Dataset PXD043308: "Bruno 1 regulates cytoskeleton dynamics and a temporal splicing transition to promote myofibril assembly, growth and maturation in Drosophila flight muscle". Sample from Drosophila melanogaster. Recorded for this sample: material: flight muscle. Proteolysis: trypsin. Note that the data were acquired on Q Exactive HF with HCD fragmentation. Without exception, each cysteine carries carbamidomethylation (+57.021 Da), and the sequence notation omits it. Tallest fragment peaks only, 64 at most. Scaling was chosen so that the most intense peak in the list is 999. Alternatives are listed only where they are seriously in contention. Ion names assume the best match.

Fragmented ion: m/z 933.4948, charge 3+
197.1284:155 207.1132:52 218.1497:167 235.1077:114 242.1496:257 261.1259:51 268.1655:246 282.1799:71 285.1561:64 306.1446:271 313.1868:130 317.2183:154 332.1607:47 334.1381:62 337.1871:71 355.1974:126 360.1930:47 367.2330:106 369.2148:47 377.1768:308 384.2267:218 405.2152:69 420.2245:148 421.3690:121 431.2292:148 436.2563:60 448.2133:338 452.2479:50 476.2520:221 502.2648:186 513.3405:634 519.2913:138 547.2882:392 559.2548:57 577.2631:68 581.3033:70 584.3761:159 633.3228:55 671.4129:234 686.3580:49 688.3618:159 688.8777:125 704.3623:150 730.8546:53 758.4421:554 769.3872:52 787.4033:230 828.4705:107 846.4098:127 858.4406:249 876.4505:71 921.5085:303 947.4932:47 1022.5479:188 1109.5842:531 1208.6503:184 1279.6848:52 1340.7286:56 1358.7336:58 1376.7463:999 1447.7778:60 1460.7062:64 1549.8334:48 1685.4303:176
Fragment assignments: 197.1284 -> int PV; 207.1132 -> int AY-28; 218.1497 -> y2; 235.1077 -> int AY; 242.1496 -> b3; 268.1655 -> int PAV; 282.1799 -> int PAI; 306.1446 -> int AAY; 317.2183 -> y3; 355.1974 -> int PAVS; 367.2330 -> int APVV; 369.2148 -> int PAIS; 405.2152 -> b4; 452.2479 -> y9-18^2+; 476.2520 -> b5; 513.3405 -> y5; 519.2913 -> a6; 547.2882 -> b6; 584.3761 -> y6; 633.3228 -> int PAISTY; 671.4129 -> y7; 688.8777 -> y14^2+; 758.4421 -> y8; 828.4705 -> b9; 921.5085 -> y9; 1022.5479 -> y10; 1109.5842 -> y11; 1208.6503 -> y12; 1279.6848 -> y13; 1358.7336 -> y14-18; 1376.7463 -> y14; 1447.7778 -> y15
Peptide: VAAYAAPAISTYATAPAVSTYSSAPVVAK
Assignment confidence: 99%
Elemental formula: C128H200N30O40 | Calculated monoisotopic mass: 2797.4538 Da | Error: +3.1 ppm | Explained intensity: 65% | Cleavages seen: 18 of 28 | Protein match: Cuticular protein 76Bd, isoform C (Cpr76Bd, M9PFX4) | Species: Drosophila melanogaster | Neutral mass: 2797.463 Da | Order not fixed by the main ion series: V1-A3, P7-I9, S10-T14, P25-V26, A28-K29